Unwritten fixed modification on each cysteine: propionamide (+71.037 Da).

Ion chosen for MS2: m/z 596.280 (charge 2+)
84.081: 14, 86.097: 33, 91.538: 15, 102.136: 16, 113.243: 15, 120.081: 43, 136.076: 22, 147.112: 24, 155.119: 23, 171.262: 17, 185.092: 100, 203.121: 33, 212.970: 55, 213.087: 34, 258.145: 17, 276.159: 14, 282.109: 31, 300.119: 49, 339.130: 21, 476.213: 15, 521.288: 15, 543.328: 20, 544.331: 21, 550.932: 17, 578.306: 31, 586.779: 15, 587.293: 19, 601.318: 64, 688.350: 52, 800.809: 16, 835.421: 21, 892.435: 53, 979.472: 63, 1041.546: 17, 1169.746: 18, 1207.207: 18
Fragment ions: 147.112: y1, 276.159: y2, 601.318: y5, 688.350: y6, 835.421: y7, 892.435: y8, 979.472: y9, 213.087: b2, 300.119: b3, 258.145: y2-18, 282.109: b3-18, 339.130: b4-18, 185.092: a2, 476.213: PSGFS internal, 84.081: K-17 immonium, 120.081: F immonium
Likeliest peptide: DPSGFSPEVQ(deam)K (confidence 98%)
Modifications: deamidation on Q10
Monoisotopic mass: 1190.5455 Da
Explained intensity: 59%
Bonds covered: 7 of 10
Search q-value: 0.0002
Source protein: Retinol-binding protein 4 (RBP4, P18902)
Organism: Bos taurus
Stretches of unproven order: D1-P2, P7-V9

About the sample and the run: Sample from Bos taurus. Recorded for this sample: strain: German Holstein; material: kidney cortex and medulla; medium: total mixed ration, 15% crude protein. Enzyme: trypsin. Spectrometer: Q Exactive HF.